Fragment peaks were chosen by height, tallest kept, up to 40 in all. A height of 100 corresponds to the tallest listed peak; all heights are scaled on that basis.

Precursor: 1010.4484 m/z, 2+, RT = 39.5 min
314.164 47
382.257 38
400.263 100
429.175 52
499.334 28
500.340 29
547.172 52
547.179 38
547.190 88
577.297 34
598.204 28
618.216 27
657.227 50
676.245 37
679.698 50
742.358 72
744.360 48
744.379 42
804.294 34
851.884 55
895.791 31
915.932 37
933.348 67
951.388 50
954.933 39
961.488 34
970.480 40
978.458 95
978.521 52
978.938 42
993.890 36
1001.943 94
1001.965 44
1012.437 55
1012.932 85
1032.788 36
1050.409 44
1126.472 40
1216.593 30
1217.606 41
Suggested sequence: (ac)-M(ox)QNDAGEFVDLY(ph)VPRK
Confidence: near certain
Elemental formula: C85H131N22O31PS | Monoisotopic mass: 2018.8809 Da | Precursor error: +0.7 ppm | Matched intensity: 41% | Protein match: Small ribosomal subunit protein eS21 (RPS21, P63220) | Location: 1-16
Peak identities:
314.164 47 none
382.257 38 y(3)-H2O
400.263 100 y(3)
429.175 52 none
499.334 28 y(4)
500.340 29 none
547.172 52 none
547.179 38 b(4)
547.190 88 none
577.297 34 none
598.204 28 none
618.216 27 b(5)
657.227 50 b(6)-H2O
676.245 37 none
679.698 50 none
742.358 72 y(5)
744.360 48 none
744.379 42 none
804.294 34 b(7)
851.884 55 y(14)^2+
895.791 31 none
915.932 37 y(15)^2+
933.348 67 b(8)-H2O
951.388 50 none
954.933 39 none
961.488 34 none
970.480 40 y(7)
978.458 95 none
978.521 52 none
978.938 42 none
993.890 36 none
1001.943 94 prec-NH3^2+
1001.965 44 none
1012.437 55 none
1012.932 85 none
1032.788 36 none
1050.409 44 b(9)
1126.472 40 none
1216.593 30 y(9)
1217.606 41 y(9) M+1

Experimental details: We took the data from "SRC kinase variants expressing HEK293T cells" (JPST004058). The sample analysed here came from Homo sapiens. Sample details: strain: HEK293T; material: cell lysate; extract: TiO2 phosphopeptide enrichment. For digestion, trypsin was used.